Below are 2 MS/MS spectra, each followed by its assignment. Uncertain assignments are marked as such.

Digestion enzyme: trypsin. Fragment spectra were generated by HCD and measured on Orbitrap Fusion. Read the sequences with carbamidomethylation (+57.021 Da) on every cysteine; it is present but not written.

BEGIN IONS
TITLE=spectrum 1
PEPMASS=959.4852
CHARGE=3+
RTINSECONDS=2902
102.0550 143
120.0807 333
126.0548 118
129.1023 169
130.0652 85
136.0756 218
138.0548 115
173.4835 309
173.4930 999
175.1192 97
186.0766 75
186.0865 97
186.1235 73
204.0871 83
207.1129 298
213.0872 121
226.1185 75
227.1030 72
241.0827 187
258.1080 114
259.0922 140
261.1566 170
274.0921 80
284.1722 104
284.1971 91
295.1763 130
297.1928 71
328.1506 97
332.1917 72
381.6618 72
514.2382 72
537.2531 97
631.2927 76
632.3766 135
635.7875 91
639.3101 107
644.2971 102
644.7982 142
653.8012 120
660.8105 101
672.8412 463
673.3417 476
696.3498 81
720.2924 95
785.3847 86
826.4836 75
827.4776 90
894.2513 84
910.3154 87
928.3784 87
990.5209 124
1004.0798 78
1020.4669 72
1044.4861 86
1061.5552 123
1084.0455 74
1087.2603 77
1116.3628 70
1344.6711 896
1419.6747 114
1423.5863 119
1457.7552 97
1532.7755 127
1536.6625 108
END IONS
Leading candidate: TKN[Deamidated]GDSGM[Oxidation]LVNTALLPDAANSNITSIGGK
Estimated probability: 0.80
Marked peaks:
| m/z | ion |
|---|---|
| 261.1566 | y3 +GGK |
| 990.5209 | y10 |
| 1061.5552 | y11 +A |
| 1344.6711 | y14 +PDA |
| 672.8412 | y14^2 |
| 1457.7552 | y15 +L |
| 1020.4669 | b10 |
| 653.8012 | b13^2 +NTA |
| 1419.6747 | b14 +L |
| 1532.7755 | b15 +L |
| 1044.4861 | b21^2 |
| 129.1023 | y1-18 |
| 186.1235 | y2-18 |
| 328.1506 | b3-17 |
| 644.7982 | b13-18^2 |
| 258.1080 | int. DAA |
| 673.3417 | y14^2 iso1 |

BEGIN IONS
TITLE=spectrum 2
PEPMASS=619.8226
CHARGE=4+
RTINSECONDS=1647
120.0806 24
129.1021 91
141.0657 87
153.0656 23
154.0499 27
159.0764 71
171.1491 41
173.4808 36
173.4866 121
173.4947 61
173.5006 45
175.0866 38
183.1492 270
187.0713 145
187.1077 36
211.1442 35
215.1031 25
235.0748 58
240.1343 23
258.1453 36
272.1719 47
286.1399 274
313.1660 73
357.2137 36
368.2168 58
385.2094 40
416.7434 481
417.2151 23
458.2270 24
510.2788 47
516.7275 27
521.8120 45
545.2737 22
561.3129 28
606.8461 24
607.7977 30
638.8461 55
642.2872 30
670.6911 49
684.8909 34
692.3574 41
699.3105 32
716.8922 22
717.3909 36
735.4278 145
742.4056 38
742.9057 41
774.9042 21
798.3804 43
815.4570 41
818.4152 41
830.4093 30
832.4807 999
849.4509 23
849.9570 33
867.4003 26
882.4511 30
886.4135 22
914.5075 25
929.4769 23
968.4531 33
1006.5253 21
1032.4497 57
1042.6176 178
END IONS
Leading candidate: ADVVW[Oxidation]KDVDGVSM[Oxidation]PIPPKTHPR
Estimated probability: 0.70
Marked peaks:
| m/z | ion |
|---|---|
| 272.1719 | y2 +PR |
| 510.2788 | y4 +TH |
| 735.4278 | y6 +PK |
| 368.2168 | y6^2 |
| 832.4807 | y7 +P |
| 416.7434 | y7^2 |
| 1042.6176 | y9 +PI |
| 521.8120 | y9^2 |
| 638.8461 | y11^2 +SM[Oxidation] |
| 716.8922 | y13^2 +GV |
| 187.0713 | b2 +AD |
| 286.1399 | b3 +V |
| 385.2094 | b4 +V |
| 830.4093 | b7 +W[Oxidation]KD |
| 929.4769 | b8 +V |
| 815.4570 | y7-17 |
| 606.8461 | y11-64^2 |
| 684.8909 | y13-64^2 |
| 159.0764 | a2 |
| 258.1453 | a3 |
| 357.2137 | a4 |
| 183.1492 | int. PI-28 |
| 187.1077 | int. VS |
| 211.1442 | int. PI |
| 215.1031 | int. DV |
| 235.0748 | int. SM[Oxidation] |
| 458.2270 | int. KDVD |
| 545.2737 | int. VW[Oxidation]KD |
| 561.3129 | int. PPKTH |
| 717.3909 | y13^2 iso1 |